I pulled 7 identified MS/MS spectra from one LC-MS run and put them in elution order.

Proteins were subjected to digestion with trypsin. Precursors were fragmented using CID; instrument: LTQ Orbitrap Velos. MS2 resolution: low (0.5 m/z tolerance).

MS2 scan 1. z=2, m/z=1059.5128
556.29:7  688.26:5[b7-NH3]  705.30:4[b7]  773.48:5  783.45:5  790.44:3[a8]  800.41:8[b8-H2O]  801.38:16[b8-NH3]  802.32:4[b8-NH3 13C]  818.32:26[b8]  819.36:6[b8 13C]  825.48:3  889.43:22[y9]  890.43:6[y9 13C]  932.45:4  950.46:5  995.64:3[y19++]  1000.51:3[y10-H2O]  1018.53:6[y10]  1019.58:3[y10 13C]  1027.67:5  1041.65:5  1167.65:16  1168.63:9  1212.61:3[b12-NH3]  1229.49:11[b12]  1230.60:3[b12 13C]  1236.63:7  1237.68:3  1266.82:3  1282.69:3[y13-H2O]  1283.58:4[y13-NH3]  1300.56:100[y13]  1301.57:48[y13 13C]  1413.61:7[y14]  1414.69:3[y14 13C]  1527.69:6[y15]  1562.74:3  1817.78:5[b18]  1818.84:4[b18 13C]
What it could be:
#1 AGYGELNIPANEPGSSIM[+15.9949]PGK (highly likely)
Elemental formula: C91H144N24O32S
Theoretical neutral mass: 2117.0099 Da
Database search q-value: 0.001
Observed mass: 2117.011 Da

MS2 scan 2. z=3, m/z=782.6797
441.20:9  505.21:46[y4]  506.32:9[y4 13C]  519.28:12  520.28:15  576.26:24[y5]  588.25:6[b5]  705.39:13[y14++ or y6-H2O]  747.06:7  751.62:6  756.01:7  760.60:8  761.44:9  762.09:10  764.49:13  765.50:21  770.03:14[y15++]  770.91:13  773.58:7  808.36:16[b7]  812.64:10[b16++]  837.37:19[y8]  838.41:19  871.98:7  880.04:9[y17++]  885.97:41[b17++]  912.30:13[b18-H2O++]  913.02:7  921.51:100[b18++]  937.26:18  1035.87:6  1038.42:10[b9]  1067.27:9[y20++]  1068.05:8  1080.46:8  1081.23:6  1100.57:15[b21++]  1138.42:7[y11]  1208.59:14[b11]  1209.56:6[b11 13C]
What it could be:
#1 VLEDMGYETGLGDEGGFAPNM[+15.9949]K (highly likely)
Elemental formula: C100H152N24O37S2
Theoretical neutral mass: 2345.0192 Da
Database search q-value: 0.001
Observed mass: 2345.017 Da

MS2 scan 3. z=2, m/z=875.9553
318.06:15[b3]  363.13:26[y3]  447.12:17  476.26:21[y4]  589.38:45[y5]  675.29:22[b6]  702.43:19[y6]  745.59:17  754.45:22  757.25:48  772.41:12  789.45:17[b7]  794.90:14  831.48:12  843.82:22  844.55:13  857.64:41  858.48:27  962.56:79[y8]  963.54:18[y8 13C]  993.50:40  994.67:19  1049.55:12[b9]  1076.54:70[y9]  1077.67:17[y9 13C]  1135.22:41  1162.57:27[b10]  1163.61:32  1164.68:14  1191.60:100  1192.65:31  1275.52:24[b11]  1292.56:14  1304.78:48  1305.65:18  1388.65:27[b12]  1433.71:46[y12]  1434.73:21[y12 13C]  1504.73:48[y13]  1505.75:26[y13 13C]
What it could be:
#1 M[+15.9949]VADLENPYILITDK (highly likely)
Elemental formula: C78H127N17O26S
Theoretical neutral mass: 1749.8859 Da
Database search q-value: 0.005
Observed mass: 1749.896 Da

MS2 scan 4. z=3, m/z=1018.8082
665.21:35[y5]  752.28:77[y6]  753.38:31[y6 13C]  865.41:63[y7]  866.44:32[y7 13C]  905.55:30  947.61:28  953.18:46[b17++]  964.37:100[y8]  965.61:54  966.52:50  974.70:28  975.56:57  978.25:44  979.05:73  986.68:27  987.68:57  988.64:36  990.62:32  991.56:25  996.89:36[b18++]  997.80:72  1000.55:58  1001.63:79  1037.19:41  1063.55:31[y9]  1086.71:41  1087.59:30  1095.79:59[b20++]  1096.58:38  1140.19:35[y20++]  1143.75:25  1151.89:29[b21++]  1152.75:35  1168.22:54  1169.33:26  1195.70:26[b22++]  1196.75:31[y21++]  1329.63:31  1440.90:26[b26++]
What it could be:
#1 ALYDAELSQMQTHISDTSVVLSM[+15.9949]DNNR (highly likely)
Elemental formula: C126H204N36O48S2
Theoretical neutral mass: 3053.4070 Da
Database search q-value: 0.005
Observed mass: 3053.403 Da

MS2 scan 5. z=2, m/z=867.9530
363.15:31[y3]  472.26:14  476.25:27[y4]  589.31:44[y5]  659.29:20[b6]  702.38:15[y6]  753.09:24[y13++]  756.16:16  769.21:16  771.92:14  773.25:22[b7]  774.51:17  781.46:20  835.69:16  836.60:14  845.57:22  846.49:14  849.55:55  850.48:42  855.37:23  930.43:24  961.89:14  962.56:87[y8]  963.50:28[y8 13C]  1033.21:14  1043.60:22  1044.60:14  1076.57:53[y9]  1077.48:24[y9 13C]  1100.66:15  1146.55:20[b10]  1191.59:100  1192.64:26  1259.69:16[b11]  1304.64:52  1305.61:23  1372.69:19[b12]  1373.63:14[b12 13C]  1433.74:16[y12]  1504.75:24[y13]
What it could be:
#1 MVADLENPYILITDK (almost certain)
Elemental formula: C78H127N17O25S
Theoretical neutral mass: 1733.8910 Da
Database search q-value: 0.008
Observed mass: 1733.891 Da

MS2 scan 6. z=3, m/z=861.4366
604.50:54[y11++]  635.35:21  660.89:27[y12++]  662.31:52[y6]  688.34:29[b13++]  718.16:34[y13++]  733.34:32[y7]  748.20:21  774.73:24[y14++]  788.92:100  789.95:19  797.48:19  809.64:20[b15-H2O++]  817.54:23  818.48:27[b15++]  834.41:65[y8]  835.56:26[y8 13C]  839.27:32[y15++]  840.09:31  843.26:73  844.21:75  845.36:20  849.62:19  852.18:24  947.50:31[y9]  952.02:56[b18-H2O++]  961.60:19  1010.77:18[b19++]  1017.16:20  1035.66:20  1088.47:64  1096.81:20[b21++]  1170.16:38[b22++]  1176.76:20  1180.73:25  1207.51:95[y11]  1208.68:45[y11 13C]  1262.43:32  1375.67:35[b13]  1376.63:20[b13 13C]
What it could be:
#1 IELSSSTSTEINLPYITAVDGM[+15.9949]PK (highly likely)
Elemental formula: C112H184N26O41S
Theoretical neutral mass: 2581.2833 Da
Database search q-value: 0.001
Observed mass: 2581.288 Da

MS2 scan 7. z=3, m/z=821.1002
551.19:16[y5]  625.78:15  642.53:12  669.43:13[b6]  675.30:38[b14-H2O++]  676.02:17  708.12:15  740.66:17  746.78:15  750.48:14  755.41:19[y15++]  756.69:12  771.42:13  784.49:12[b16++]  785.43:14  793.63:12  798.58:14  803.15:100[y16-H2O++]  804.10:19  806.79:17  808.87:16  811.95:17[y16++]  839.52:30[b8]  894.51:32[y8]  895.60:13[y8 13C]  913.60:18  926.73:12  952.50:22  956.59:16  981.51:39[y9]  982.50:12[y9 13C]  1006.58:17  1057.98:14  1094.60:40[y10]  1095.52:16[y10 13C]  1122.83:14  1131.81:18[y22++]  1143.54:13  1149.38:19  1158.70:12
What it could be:
#1 AQLQDIAVLTGGTVISDDLGM[+15.9949]SLK (highly likely)
Elemental formula: C105H181N27O38S
Theoretical neutral mass: 2460.2782 Da
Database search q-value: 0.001
Observed mass: 2460.279 Da